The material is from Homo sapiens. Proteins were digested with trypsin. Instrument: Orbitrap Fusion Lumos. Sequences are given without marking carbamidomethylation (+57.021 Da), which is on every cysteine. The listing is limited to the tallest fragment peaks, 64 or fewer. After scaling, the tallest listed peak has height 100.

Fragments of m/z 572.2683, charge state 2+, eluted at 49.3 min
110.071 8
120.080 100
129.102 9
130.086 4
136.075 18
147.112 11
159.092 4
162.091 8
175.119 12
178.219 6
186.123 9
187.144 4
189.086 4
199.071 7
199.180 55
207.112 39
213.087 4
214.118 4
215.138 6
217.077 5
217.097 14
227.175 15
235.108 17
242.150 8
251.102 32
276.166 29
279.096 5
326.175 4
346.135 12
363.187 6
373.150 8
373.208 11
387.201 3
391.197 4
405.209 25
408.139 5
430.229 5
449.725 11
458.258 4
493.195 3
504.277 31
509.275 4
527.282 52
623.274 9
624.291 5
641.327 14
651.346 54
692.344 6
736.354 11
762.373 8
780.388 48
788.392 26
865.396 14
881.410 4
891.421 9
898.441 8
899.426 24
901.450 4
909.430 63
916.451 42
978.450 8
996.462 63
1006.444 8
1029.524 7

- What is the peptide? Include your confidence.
  - FSEEFVETR | 0.99

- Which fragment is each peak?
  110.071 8 n/a
120.080 100 imm(F)
129.102 9 n/a
130.086 4 n/a
136.075 18 n/a
147.112 11 n/a
159.092 4 n/a
162.091 8 n/a
175.119 12 y1
178.219 6 n/a
186.123 9 n/a
187.144 4 n/a
189.086 4 n/a
199.071 7 n/a
199.180 55 n/a
207.112 39 a2
213.087 4 n/a
214.118 4 n/a
215.138 6 n/a
217.077 5 n/a
217.097 14 b2-H2O
227.175 15 n/a
235.108 17 b2
242.150 8 n/a
251.102 32 n/a
276.166 29 y2
279.096 5 n/a
326.175 4 y5++
346.135 12 b3-H2O
363.187 6 n/a
373.150 8 n/a
373.208 11 n/a
387.201 3 y3-H2O
391.197 4 n/a
405.209 25 y3
408.139 5 n/a
430.229 5 n/a
449.725 11 n/a
458.258 4 n/a
493.195 3 b4
504.277 31 y4
509.275 4 n/a
527.282 52 n/a
623.274 9 n/a
624.291 5 n/a
641.327 14 n/a
651.346 54 y5
692.344 6 n/a
736.354 11 n/a
762.373 8 y6-H2O
780.388 48 y6
788.392 26 n/a
865.396 14 n/a
881.410 4 n/a
891.421 9 y7-H2O
898.441 8 n/a
899.426 24 n/a
901.450 4 n/a
909.430 63 y7
916.451 42 n/a
978.450 8 y8-H2O
996.462 63 y8
1006.444 8 n/a
1029.524 7 n/a
Another precursor seems to contribute: IIQFNPGPEK [z=2] - y1 at 147.112; b2 at 227.175; y3 at 373.208; y4 at 430.229; y5 at 527.282; y6 at 641.327; y7 at 788.392; y8 at 916.451